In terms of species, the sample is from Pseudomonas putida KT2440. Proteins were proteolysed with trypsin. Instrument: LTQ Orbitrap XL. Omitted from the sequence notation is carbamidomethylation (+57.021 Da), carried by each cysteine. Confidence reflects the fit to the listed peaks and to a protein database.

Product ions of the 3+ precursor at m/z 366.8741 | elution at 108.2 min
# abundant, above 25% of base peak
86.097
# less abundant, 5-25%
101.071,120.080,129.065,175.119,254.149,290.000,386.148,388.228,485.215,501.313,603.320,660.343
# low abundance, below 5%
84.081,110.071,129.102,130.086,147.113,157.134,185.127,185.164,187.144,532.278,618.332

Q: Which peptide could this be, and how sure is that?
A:
#1 CPQVLINVR 99%

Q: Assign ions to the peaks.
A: [(86.097, "Imm-L/I"), (101.071, "Imm-Q"), (175.119, "y(1)"), (386.148, "b(3)"), (388.228, "y(3)"), (485.215, "b(4)"), (501.313, "y(4)")]